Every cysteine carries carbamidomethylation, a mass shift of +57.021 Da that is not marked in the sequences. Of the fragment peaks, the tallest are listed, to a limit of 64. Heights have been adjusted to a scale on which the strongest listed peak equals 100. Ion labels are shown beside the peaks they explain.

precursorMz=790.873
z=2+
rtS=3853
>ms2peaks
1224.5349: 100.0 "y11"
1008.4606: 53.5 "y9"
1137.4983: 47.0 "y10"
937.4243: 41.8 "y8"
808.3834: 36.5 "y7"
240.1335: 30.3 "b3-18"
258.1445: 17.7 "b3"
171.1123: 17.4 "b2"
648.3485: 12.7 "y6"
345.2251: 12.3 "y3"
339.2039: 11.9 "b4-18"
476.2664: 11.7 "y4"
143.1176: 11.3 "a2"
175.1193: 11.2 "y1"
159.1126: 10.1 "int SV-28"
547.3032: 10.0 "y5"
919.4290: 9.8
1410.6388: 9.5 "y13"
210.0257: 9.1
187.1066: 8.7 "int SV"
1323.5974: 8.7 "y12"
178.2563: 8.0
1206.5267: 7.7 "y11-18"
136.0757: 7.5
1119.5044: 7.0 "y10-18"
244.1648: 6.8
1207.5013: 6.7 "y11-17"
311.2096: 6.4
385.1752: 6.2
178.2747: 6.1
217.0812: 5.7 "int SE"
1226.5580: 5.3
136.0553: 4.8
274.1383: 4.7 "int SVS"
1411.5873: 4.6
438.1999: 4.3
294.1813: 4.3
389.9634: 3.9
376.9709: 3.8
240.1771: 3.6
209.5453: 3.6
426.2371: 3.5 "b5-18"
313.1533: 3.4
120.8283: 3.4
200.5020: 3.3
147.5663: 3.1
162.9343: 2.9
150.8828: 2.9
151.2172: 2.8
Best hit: GLSVSEAECTAMGLR
Reliability: near certain, 99%
Other candidates: none in contention
Mods: only the fixed ones
Molecular formula: C63H109N19O24S2
Matched intensity: 81%
Bonds covered: 12 of 14
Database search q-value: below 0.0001
Protein: Mitochondrial amidoxime-reducing component 1 (Mtarc1, Q9CW42)
Position in protein: 74-88

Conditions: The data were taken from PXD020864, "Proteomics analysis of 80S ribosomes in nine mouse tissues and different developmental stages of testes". In terms of species, the sample is from Mus musculus. Sample details: material: liver; time: adult; extract: 80S ribosome (monosome) proteins. Cleavage enzyme: trypsin. Mass spectrometer: Orbitrap Fusion Lumos. Fragmentation method: HCD.